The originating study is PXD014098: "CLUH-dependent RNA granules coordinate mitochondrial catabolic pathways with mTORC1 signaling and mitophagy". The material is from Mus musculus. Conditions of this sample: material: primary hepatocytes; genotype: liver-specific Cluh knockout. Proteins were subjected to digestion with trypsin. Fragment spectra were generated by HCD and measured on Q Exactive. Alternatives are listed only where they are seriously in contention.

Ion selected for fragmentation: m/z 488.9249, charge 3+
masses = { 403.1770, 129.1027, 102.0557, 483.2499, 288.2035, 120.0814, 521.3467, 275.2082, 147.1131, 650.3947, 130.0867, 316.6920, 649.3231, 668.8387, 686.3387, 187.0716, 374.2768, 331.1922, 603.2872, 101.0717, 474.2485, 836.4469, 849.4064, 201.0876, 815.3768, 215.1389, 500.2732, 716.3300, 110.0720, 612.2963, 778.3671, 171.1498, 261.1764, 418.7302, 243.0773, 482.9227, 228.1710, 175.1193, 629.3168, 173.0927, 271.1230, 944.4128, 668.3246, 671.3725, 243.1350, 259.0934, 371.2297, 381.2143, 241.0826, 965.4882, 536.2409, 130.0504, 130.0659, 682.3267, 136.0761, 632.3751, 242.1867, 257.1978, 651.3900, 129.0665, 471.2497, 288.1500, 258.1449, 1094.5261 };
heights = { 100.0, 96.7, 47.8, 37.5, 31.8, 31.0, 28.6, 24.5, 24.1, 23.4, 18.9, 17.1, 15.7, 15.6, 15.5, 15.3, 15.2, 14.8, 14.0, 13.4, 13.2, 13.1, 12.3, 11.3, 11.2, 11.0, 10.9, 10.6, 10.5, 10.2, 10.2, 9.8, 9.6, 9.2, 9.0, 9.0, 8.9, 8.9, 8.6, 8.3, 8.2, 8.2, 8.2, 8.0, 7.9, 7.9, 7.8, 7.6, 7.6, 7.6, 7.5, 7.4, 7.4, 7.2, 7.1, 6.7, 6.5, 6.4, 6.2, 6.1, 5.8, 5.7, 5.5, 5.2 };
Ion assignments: y1+ +K 147.1131 | y2+ +K 275.2082 | y3+ +V 374.2768 | y4+ +F 521.3467 | y4++ 261.1764 | y5+ +Q[+0.9840] 650.3947 | y7+ +GE 836.4469 | y7++ 418.7302 | y8+ +E 965.4882 | y8++ 483.2499 | y9+ +E 1094.5261 | y10++ +E 612.2963 | y11++ +L 668.8387 | b2+ +KL 242.1867 | b3+ +E 371.2297 | b4+ +E 500.2732 | b5+ +E 629.3168 | b6+ +G 686.3387 | b7+ +E 815.3768 | b8+ +Q[+0.9840] 944.4128 | y1-H2O+ 129.1027 | y1-NH3+ 130.0867 | y2-H2O+ 257.1978 | y6-H2O++ 381.2143 | y8-H2O++ 474.2485 | y10-H2O++ 603.2872 | b6-H2O+ 668.3246 | precursor-H2O+++ 482.9227 | EG internal 187.0716 | LE-CO internal 215.1389 | VK internal 228.1710 | EE-H2O internal 241.0826 | LE internal 243.1350 | EE internal 259.0934 | Imm-E 102.0557 | Imm-F 120.0814
ID: KLEEEGEQ[+0.9840]FVKK (firm, 99%)
Modifications: deamidation on Q8
Elemental formula: C65H105N15O23
Calculated mass: 1463.7508 Da
Error: +1.4 ppm
Share of listed intensity explained: 62%
Protein: Sterol carrier protein 2 (Scp2, P32020)